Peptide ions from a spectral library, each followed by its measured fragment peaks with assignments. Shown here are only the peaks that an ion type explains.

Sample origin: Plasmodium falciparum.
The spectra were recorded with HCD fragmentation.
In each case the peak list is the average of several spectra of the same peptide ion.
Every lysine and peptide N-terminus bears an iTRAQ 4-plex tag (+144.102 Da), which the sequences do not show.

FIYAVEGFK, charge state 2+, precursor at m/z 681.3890
136.075;7% (imm. Y)
145.109;67% (whole tag)
207.111;3% (int. YA-CO)
229.117;3% (int. VE)
235.107;5% (int. YA)
264.180;22% (a1)
291.213;70% (y1)
292.176;88% (b1)
348.191;6% (int. IYA)
377.265;11% (a2)
405.260;70% (b2)
438.282;33% (y2)
495.303;100% (y3)
540.328;27% (a3)
568.323;57% (b3)
606.334;23% (y4-H2O)
611.366;4% (a4)
624.344;74% (y4)
639.359;65% (b4)
672.382;4% (parent-H2O^2)
723.412;66% (y5)
738.427;18% (b5)
776.437;4% (y6-H2O)
794.449;87% (y6)
867.470;8% (b6)
924.497;6% (b7)
939.501;6% (y7-H2O)
957.512;93% (y7)
1070.595;50% (y8)
Certainty: 0.99

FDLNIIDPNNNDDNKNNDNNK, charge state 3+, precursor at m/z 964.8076
145.108;42% (whole tag)
200.140;18% (int. LN-CO)
212.104;13% (int. PN)
228.135;22% (int. LN)
229.094;29% (int. NN)
230.078;22% (int. ND)
291.216;90% (y1)
292.178;12% (b1)
343.163;9% (int. DLN)
405.258;29% (y2)
407.205;71% (b2)
492.294;10% (a3)
519.302;45% (y3)
520.291;32% (b3)
555.219;10% (int. PNNND)
616.318;9% (b4-H2O)
624.832;25% (y8^2)
634.334;100% (b4)
719.422;11% (a5)
747.419;48% (b5)
748.432;16% (b5 13C)
845.395;11% (y6-NH3)
862.417;10% (y6)
950.441;14% (y14-H2O^2)
950.940;44% (y14-NH3^2)
959.450;67% (y14^2)
975.529;23% (b7)
Certainty: 0.99

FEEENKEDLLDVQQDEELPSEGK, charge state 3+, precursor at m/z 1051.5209
145.109;36% (whole tag)
200.141;5% (int. VQ-CO)
226.084;5% (int. EN-H2O)
228.135;6% (int. VQ)
229.119;4% (int. DL)
241.083;4% (int. EE-H2O)
244.094;6% (int. EN)
245.078;8% (int. ED)
259.093;4% (int. EE)
264.184;5% (a1)
291.216;51% (y1)
292.179;10% (b1)
331.187;4% (y5^2)
343.162;5% (int. DVQ)
348.237;52% (y2)
355.126;7% (int. EEN-H2O)
356.109;4% (int. DEE-H2O)
373.137;4% (int. EEN)
374.120;5% (int. DEE)
393.228;4% (a2)
402.250;5% (int. KE)
421.222;7% (b2)
459.271;7% (y3-H2O)
477.281;15% (y3)
533.279;5% (b6^2)
550.266;9% (b3)
564.314;15% (y4)
597.801;9% (b7^2)
643.357;7% (y5-H2O)
646.806;4% (b8-NH3^2)
655.314;68% (b8^2)
661.367;100% (y5)
679.308;6% (b4)
711.857;21% (b9^2)
768.396;7% (b10^2)
774.451;13% (y6)
816.907;4% (b11-H2O^2)
817.406;5% (b11-NH3^2)
825.913;47% (b11^2)
875.446;4% (b12^2)
1032.540;4% (y8)
1147.567;4% (y9)
1309.620;7% (b8)
Certainty: 0.99

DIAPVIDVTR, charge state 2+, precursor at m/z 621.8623
141.103;2% (int. AP-CO)
145.109;11% (whole tag)
158.093;5% (y1-NH3)
169.098;4% (int. AP)
169.134;9% (int. PV-CO)
173.129;2% (int. VT-CO)
175.119;29% (y1)
183.113;1% (int. VT-H2O)
187.109;2% (int. DV-CO)
197.129;12% (int. PV)
201.124;4% (int. VT)
215.103;1% (int. DV)
229.119;4% (int. ID)
259.141;10% (y2-NH3)
260.137;100% (b1)
268.166;4% (int. APV)
276.167;6% (y2)
310.213;4% (int. PVI)
316.151;1% (int. DVT)
328.188;3% (int. VID)
345.227;18% (a2)
357.226;1% (y3-H2O)
358.209;3% (y3-NH3)
373.221;41% (b2)
375.236;49% (y3)
381.251;2% (int. IAPV)
416.264;7% (a3)
425.241;15% (int. PVID)
444.259;44% (b3)
473.238;3% (y4-NH3)
490.263;7% (y4)
524.310;4% (int. PVIDV)
541.313;3% (b4)
586.321;2% (y5-NH3)
603.348;8% (y5)
612.389;1% (a5)
612.860;2% (parent-H2O^2)
640.381;8% (b5)
702.417;6% (y6)
753.466;1% (b6)
781.461;2% (y7-H2O)
782.445;4% (y7-NH3)
799.470;86% (y7)
853.484;2% (y8-NH3)
868.494;5% (b7)
870.507;31% (y8)
983.591;22% (y9)
Certainty: 0.99